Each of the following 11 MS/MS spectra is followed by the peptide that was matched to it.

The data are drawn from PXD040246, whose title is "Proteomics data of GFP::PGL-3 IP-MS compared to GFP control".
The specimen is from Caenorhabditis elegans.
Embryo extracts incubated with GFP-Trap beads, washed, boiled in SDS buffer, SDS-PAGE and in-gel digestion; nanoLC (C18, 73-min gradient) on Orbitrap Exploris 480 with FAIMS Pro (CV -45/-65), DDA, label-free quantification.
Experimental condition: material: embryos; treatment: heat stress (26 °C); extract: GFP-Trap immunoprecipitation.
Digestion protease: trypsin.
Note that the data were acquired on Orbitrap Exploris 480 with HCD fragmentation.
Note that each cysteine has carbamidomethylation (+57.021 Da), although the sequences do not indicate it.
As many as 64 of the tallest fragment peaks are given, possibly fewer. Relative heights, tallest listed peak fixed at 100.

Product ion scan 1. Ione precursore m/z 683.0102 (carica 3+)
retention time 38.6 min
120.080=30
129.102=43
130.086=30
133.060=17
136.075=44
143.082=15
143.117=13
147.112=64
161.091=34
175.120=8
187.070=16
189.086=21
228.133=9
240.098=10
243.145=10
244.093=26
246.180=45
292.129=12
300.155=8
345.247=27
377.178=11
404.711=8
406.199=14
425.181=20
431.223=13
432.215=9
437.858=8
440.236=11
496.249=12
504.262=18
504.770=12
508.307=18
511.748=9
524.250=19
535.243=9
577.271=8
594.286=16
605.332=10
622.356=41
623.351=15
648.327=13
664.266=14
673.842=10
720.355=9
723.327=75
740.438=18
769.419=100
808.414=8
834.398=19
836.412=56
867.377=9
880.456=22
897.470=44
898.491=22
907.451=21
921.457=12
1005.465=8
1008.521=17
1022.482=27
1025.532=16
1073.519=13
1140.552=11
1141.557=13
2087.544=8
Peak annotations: 120.080 -> Imm-F, 129.102 -> y1-H2O, 130.086 -> y1-NH3, 136.075 -> Imm-Y, 147.112 -> y1, 161.091 -> a2, 187.070 -> AD internal, 189.086 -> b2, 243.145 -> NK internal, 244.093 -> DQ internal, 246.180 -> y2, 300.155 -> LAD internal, 345.247 -> y3, 377.178 -> NYV internal, 425.181 -> FNY internal, 431.223 -> b4, 508.307 -> y4, 511.748 -> b9²⁺, 524.250 -> FNYV internal, 594.286 -> b5, 605.332 -> y5-NH3, 622.356 -> y5, 723.327 -> b6, 769.419 -> y6, 808.414 -> a7, 836.412 -> b7, 880.456 -> y7-NH3, 897.470 -> y7, 907.451 -> b8, 921.457 -> y15-NH3²⁺, 1008.521 -> y8-NH3, 1022.482 -> b9, 1025.532 -> y8, 1140.552 -> y9, 1141.557 -> y9+i
Peptide matches:
* STNKYELADQQFNYVVK (near certain, 99%)
Error: +1.4 ppm; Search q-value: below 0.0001

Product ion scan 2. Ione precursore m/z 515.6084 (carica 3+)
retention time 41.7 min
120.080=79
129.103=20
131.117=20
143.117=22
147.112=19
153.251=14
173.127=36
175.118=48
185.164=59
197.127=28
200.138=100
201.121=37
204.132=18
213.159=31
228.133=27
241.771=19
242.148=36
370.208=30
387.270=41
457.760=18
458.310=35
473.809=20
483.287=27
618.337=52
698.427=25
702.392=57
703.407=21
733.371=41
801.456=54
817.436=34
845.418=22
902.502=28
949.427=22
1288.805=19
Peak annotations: 175.118 -> y1, 242.148 -> b2, 370.208 -> b3, 387.270 -> y3, 458.310 -> y4, 483.287 -> b4, 618.337 -> y5, 733.371 -> y6, 949.427 -> y8
Peptide matches:
* IQQLLSEDCAVLR (near certain, 99%)
Error: +0.4 ppm; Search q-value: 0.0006

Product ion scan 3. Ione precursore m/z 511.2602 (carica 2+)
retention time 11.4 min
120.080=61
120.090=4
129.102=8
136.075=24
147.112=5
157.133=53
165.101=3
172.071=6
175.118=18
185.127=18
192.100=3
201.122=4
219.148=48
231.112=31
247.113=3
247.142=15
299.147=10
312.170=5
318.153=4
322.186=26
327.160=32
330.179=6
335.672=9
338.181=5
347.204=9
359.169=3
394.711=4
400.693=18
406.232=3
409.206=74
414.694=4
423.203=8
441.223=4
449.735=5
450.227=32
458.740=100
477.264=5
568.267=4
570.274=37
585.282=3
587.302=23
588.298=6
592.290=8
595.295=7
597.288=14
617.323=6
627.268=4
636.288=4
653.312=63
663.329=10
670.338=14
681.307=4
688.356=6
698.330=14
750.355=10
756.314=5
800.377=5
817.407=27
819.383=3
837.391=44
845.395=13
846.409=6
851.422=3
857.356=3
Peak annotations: 129.102 -> y1-H2O, 147.112 -> y1, 157.133 -> a2, 185.127 -> b2, 201.122 -> y2-NH3, 406.232 -> y4, 477.264 -> y5, 592.290 -> y6, 663.329 -> y7, 750.355 -> y8, 819.383 -> y9-H2O, 837.391 -> y9
Peptide matches:
* ALSSADATSAK (near certain, 99%)
Error: -2.8 ppm; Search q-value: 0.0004

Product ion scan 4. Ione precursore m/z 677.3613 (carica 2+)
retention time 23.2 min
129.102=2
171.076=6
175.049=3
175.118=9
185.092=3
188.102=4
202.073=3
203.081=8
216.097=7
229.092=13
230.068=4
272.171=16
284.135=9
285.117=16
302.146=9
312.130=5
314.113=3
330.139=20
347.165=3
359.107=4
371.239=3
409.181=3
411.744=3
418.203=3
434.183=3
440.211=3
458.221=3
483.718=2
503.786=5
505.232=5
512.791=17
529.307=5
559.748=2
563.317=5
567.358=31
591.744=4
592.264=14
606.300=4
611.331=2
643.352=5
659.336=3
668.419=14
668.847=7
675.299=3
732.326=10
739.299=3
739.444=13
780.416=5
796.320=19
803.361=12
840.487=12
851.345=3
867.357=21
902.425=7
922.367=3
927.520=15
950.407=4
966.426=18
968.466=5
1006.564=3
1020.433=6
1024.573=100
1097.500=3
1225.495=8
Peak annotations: 175.118 -> y1, 185.092 -> PS internal, 188.102 -> NT-CO internal, 216.097 -> NT internal, 229.092 -> b3, 272.171 -> y2, 302.146 -> a4, 312.130 -> b4-H2O, 330.139 -> b4, 371.239 -> y3, 409.181 -> b5-H2O, 411.744 -> y8-H2O²⁺, 458.221 -> PSTAT internal, 503.786 -> y10-H2O²⁺, 512.791 -> y10²⁺, 563.317 -> y11²⁺, 567.358 -> y5, 611.331 -> y12-H2O²⁺, 668.847 -> parent-NH3²⁺, 739.444 -> y7, 840.487 -> y8, 927.520 -> y9, 1006.564 -> y10-H2O, 1024.573 -> y10
Peptide matches:
* GGNTPSTATPVVPR (near certain, 99%)
Error: +2.4 ppm; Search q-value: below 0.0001

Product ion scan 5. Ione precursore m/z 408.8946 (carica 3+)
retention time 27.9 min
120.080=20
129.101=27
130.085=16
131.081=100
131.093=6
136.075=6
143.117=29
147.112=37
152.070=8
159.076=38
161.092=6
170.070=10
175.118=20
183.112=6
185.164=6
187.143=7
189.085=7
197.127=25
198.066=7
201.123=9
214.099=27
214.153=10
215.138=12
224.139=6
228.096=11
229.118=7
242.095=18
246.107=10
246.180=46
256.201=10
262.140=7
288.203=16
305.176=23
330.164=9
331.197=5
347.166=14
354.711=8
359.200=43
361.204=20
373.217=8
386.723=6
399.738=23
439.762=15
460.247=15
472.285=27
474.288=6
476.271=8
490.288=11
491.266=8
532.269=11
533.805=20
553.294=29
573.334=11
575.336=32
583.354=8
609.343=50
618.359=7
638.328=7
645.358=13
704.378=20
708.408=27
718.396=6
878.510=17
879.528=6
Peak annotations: 131.081 -> a2, 159.076 -> b2, 175.118 -> y1, 228.096 -> b3-H2O, 246.107 -> b3, 305.176 -> y5²⁺, 354.711 -> y6²⁺, 359.200 -> y3, 439.762 -> y8²⁺, 472.285 -> y4, 490.288 -> y9²⁺, 533.805 -> y10²⁺, 609.343 -> y5, 708.408 -> y6, 878.510 -> y8
Peptide matches:
* SASTGLVHLPSR (near certain, 99%)
Error: -0.2 ppm; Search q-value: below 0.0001

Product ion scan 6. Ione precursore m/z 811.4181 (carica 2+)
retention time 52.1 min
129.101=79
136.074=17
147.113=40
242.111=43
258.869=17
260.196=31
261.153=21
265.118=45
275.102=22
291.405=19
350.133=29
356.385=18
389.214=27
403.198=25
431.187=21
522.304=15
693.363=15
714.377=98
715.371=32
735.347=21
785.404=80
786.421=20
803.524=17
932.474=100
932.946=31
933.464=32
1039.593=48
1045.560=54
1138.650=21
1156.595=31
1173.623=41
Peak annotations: 129.101 -> y1-H2O, 136.074 -> Imm-Y, 147.113 -> y1, 261.153 -> y3, 265.118 -> a2, 275.102 -> b2-H2O, 350.133 -> b3, 389.214 -> y4, 431.187 -> b4-H2O, 714.377 -> y7, 785.404 -> y8, 932.474 -> y9, 1045.560 -> y10, 1156.595 -> y11-NH3, 1173.623 -> y11
Peptide matches:
* EYGVQLFAPLDQGGK (near certain, 99%)
Error: +4.2 ppm; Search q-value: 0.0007

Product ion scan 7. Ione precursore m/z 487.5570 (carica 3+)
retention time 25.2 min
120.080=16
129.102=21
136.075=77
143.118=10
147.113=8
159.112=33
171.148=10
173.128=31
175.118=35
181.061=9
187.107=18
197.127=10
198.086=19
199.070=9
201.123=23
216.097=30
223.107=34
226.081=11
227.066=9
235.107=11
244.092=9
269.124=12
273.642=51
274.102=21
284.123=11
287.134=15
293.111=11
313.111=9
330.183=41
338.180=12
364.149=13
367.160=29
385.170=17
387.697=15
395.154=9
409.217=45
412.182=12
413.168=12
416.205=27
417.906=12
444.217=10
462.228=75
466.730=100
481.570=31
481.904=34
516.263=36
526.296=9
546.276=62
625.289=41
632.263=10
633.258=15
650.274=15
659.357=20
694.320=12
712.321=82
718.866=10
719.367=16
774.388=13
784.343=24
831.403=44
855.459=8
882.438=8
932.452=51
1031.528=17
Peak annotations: 136.075 -> Imm-Y, 175.118 -> y1, 198.086 -> b2-H2O, 199.070 -> b2-NH3, 216.097 -> b2, 223.107 -> y4-NH3²⁺, 269.124 -> b3-H2O, 287.134 -> b3, 364.149 -> AYE internal, 444.217 -> y4-H2O, 462.228 -> y4, 625.289 -> y5, 632.263 -> b6-H2O, 650.274 -> b6, 694.320 -> y6-H2O, 712.321 -> y6, 882.438 -> y8
Peptide matches:
* NTAYEAVSYGTER (very likely, 90%)
Error: -6.0 ppm; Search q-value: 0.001

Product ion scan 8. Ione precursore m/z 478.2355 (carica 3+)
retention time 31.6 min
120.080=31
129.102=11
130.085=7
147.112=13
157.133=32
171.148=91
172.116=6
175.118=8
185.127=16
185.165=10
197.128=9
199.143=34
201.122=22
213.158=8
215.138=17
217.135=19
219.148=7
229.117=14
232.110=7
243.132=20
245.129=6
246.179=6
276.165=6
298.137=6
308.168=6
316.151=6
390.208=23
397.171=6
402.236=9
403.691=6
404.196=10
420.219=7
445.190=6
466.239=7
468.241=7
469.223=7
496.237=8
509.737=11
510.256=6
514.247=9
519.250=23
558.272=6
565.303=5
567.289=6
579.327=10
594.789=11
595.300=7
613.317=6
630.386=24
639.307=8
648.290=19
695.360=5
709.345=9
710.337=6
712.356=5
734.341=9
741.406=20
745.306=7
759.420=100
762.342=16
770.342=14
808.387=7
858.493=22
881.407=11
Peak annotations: 175.118 -> y1, 215.138 -> a2, 243.132 -> b2, 276.165 -> y2, 390.208 -> y3, 519.250 -> y4, 558.272 -> b5, 648.290 -> y5, 745.306 -> y6-NH3, 762.342 -> y6
Peptide matches:
* LEIDSLNEENTR (near certain, 99%)
Error: +0.4 ppm; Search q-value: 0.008

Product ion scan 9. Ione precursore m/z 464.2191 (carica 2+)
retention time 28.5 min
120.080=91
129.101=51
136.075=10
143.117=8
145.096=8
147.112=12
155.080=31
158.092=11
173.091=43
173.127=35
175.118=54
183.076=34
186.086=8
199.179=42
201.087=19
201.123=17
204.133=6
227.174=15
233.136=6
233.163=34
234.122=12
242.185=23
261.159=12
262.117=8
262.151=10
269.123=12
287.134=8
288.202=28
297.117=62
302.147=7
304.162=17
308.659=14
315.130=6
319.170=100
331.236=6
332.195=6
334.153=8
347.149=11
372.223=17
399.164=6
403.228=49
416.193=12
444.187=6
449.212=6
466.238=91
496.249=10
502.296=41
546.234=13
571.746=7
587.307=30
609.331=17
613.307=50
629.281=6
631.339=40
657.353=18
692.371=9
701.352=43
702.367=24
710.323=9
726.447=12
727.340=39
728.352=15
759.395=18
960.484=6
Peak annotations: 120.080 -> Imm-F, 158.092 -> y1-NH3, 173.091 -> a2, 175.118 -> y1, 183.076 -> b2-H2O, 186.086 -> AN internal, 201.087 -> b2, 234.122 -> NF-CO internal, 262.117 -> NF internal, 262.151 -> y2, 287.134 -> a3, 297.117 -> b3-H2O, 302.147 -> y3-NH3, 315.130 -> b3, 319.170 -> y3, 444.187 -> b4-H2O, 449.212 -> y4-NH3, 466.238 -> y4, 613.307 -> y5, 710.323 -> y6-NH3, 727.340 -> y6
Peptide matches:
* EANFFGSR (near certain, 99%)
Error: -1.1 ppm; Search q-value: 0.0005

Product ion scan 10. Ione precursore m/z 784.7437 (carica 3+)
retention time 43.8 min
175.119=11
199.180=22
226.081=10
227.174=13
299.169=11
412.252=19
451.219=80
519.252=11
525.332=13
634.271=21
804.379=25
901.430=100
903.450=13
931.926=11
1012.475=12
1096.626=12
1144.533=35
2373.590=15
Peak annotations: 175.119 -> y1, 199.180 -> a2, 227.174 -> b2, 299.169 -> IGQ internal, 412.252 -> b4, 451.219 -> y8²⁺, 519.252 -> y4, 525.332 -> b5, 634.271 -> y5, 804.379 -> y7, 901.430 -> y8, 1012.475 -> y9-H2O, 1144.533 -> y10
Peptide matches:
* IIGQILSQQNINEPGIDDQTR (very likely, 90%)
Error: +0.5 ppm; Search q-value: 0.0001

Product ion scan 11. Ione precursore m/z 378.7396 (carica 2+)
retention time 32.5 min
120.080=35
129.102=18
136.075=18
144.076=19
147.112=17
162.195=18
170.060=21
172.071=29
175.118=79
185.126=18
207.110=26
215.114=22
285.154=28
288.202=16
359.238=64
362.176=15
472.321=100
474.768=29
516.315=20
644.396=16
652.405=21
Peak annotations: 144.076 -> a2, 172.071 -> b2, 175.118 -> y1, 185.126 -> IA internal, 285.154 -> b3, 288.202 -> y2, 359.238 -> y3, 472.321 -> y4
Peptide matches:
* NGLIAIR (very likely, 95%)
Error: -1.0 ppm; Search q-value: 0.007